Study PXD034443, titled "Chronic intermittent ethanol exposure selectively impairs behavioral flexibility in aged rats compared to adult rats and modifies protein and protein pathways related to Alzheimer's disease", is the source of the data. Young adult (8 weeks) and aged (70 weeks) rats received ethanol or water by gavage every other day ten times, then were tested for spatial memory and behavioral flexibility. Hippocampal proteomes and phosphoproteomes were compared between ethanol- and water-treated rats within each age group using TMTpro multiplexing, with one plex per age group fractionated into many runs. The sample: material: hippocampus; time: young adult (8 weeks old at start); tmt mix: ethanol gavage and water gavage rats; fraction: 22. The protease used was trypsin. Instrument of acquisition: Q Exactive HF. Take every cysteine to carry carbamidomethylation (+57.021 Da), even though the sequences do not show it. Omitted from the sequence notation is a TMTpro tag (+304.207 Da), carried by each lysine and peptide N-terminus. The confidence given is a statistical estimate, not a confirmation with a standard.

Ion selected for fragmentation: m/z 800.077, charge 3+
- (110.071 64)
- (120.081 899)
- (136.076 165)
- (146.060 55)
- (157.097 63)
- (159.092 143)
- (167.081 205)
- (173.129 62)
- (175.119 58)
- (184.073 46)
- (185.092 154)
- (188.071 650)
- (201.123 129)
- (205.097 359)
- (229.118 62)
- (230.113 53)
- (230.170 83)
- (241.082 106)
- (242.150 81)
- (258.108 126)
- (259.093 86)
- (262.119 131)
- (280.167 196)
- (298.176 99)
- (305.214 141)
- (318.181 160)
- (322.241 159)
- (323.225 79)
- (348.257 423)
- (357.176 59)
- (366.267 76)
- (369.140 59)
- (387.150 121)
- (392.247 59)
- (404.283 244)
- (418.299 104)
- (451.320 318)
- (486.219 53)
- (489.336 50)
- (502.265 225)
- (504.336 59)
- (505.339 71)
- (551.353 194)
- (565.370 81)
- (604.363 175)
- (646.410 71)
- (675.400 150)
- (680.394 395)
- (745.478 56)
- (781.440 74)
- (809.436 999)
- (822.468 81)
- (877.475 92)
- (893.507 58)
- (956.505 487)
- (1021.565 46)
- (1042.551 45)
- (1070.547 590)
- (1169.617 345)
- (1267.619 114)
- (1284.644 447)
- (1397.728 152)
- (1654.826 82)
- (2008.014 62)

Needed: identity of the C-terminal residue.
It is tryptophan (W).

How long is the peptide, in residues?
Residue count: 17.

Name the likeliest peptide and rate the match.
1. VFEEFNVDLQEELPSLW - very strong

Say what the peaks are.
- 809.436: b4
- 120.081: F immonium
- 1070.547: b6
- 956.505: b5
- 1284.644: b8
- 680.394: b3
- 205.097: y1
- 1169.617: b7
- 404.283: b1
- 502.265: y4
- 167.081: int. PS-H2O
- 280.167: int. LPS-H2O
- 551.353: b2
- 318.181: y2
- 185.092: int. PS
- 1397.728: b9
- 159.092: W immonium
- 305.214: whole tag
- 262.119: int. FN
- 201.123: int. SL
- 258.108: int. QE
- 387.150: int. QEE
- 1267.619: b8-NH3
- 241.082: int. EE-H2O
- 298.176: int. LPS
- 259.093: int. EE
- 1654.826: b11
- 242.150: int. LQ
- 781.440: a4
- 157.097: int. PS-CO
- 173.129: int. SL-CO
- 229.118: int. DL
- 369.140: int. QEE-H2O
- 357.176: int. DLQ
- 486.219: int. DLQE
- 230.113: int. QE-CO
- 1042.551: a6

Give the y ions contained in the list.
y1, y2 and y4.

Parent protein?
Amphiphysin (Amph, O08838), residues 179 to 195.

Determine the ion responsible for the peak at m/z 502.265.
At m/z 502.265: y4, corresponding to the last 4 residues (PSLW), charge 1+.

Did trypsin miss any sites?
None present.